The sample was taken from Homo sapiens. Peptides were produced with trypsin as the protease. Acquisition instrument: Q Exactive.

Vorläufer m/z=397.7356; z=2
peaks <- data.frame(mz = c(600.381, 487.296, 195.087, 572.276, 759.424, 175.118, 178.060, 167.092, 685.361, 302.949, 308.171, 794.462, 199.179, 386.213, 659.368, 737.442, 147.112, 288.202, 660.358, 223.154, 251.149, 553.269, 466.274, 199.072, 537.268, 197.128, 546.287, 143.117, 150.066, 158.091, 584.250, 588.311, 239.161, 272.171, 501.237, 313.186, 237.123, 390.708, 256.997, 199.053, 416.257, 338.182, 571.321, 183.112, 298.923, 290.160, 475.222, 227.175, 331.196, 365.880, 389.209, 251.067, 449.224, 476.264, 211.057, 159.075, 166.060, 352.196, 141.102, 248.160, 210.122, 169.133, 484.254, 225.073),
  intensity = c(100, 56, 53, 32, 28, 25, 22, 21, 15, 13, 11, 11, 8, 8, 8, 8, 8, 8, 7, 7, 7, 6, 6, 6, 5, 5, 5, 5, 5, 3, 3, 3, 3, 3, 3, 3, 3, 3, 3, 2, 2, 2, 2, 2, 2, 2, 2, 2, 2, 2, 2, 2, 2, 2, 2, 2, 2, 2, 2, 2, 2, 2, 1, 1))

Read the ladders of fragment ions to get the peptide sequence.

Precursor at m/z 397.7356 and 2+, hence neutral mass 793.457 Da.

y series (read from the C-terminus; start 19.018, water plus a proton):
y1 175.118: +156.100 = R
y2 288.202: +113.084 = L/I
y3 416.257: +128.055 = Q
y4 487.296: +71.039 = A
y5 600.381: +113.085 = L/I
y6 737.442: +137.061 = H
The last y ion falls 57.02 short of MH+, which corresponds to G

Series: b; read from: N-terminus; start: a proton (1.007):
b2 195.087: +194.080 = possibly G + H (order not shown)
b3 308.171: +113.084 = L/I

The spectrum is assigned to GHLAQLR, calculated mass 793.456 Da. Telling L from I takes more than these masses.

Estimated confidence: firm
Explained peaks:
y5	600.38
y4	487.30
b2	195.09
y1	175.12
a2	167.09
b3	308.17
parent	794.46
y6	737.44
y2	288.20
int. HL-CO	223.15
int. HL	251.15
y1-NH3	158.09
int. LAQ	313.19
y3	416.26
b3-H2O	290.16